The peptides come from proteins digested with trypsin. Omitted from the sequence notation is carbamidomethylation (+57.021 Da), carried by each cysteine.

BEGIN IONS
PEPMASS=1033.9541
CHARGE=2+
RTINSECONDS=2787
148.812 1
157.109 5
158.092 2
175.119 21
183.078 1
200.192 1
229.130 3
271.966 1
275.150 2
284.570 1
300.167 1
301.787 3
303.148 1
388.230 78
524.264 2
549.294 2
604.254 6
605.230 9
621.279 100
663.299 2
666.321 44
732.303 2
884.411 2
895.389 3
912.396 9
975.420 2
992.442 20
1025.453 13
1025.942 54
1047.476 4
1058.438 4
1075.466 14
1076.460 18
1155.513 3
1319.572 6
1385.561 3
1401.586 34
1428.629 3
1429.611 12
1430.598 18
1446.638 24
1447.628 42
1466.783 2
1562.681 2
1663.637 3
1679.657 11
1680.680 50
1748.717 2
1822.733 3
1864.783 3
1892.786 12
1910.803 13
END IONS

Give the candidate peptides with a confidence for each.
RYWDQYYPGGDYDAAAR
Match probability: 99%
Other possibilities: none close

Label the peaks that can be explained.
y1-H2O = 157.109, y1-NH3 = 158.092, y1 = 175.119, y2-NH3 = 229.130, y3-NH3 = 300.167, b2-NH3 = 303.148, y4 = 388.230, b4-NH3 = 604.254, b4 = 621.279, y6 = 666.321, b5-NH3 = 732.303, y9 = 895.389, b6 = 912.396, y10-NH3 = 975.420, y10 = 992.442, b7-NH3 = 1058.438, b7 = 1075.466, b7 isotope = 1076.460, y11 = 1155.513, b11 = 1401.586, y13-H2O = 1428.629, y13-NH3 = 1429.611, y13 = 1446.638, a16 = 1864.783, b16 = 1892.786, y16 = 1910.803

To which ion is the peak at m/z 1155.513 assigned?
You are looking at y11 at m/z 1155.513, which corresponds to the last 11 residues (YPGGDYDAAAR), charge 1+.